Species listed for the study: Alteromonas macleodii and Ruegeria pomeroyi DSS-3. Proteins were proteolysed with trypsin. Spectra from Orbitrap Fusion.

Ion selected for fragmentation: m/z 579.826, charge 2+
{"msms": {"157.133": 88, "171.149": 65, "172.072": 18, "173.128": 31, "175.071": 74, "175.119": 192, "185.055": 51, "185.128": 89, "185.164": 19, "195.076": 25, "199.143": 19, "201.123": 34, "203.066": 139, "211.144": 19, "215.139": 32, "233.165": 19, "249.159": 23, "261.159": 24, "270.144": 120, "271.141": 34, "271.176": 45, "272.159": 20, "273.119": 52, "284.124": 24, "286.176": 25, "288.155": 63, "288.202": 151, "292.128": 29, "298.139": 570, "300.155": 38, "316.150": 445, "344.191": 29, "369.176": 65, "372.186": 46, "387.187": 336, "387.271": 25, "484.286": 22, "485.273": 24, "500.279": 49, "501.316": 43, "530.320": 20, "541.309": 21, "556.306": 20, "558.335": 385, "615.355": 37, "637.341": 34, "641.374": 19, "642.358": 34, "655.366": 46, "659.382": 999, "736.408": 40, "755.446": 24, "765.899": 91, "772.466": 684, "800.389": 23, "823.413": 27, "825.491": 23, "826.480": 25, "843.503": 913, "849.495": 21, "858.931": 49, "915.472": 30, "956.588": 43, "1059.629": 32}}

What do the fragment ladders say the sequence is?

The precursor, m/z 579.826 with charge state 2+, has neutral mass 1157.637 Da.

For the y series, read from the C-terminus and start from water plus a proton (19.018):
y1 175.119: +156.101 = R
y2 288.202: +113.083 = L/I
y3 387.271: +99.069 = V
y4 501.316: +114.045 = N
y5 558.335: +57.019 = G
y6 659.382: +101.047 = T
y7 772.466: +113.084 = L/I
y8 843.503: +71.037 = A
y9 956.588: +113.085 = L/I
Difference between MH+ and the last y ion: 202.06 = a gap (could be D + S, in either order)

b series, reading in from the N-terminus, initial value a proton (1.007):
b2 203.066: +202.059 = a gap (could be A + M, or D + S, in either order)
b3 316.150: +113.084 = L/I
b4 387.187: +71.037 = A

From these steps alone: [202.059]LALTGNVLR. L = Leu or Ile.

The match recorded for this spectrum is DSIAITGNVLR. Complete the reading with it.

DS weighs 202.059, for the gap of 202.059.
Whole peptide: calculated 1157.640 Da, measured 1157.637.

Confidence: confident, 99%
Peaks accounted for: y1 = 175.119, y2 = 288.202, y3 = 387.271, y4 = 501.316, y5 = 558.335, y6 = 659.382, y7 = 772.466, y8 = 843.503, y9 = 956.588, b2 = 203.066, b3 = 316.150, b4 = 387.187, y2-NH3 = 271.176, y4-NH3 = 484.286, y5-NH3 = 541.309, y6-H2O = 641.374, y6-NH3 = 642.358, y7-NH3 = 755.446, y8-H2O = 825.491, y8-NH3 = 826.480, b2-H2O = 185.055, b3-H2O = 298.139, b4-H2O = 369.176, a2 = 175.071, a3 = 288.155, int. IA-CO = 157.133, int. GN = 172.072, int. SI-CO = 173.128, int. IA = 185.128, int. SI = 201.123, int. IT = 215.139, int. GNV = 271.141, int. SIA = 272.159, int. TGN = 273.119, int. AIT = 286.176, int. TGNV = 372.186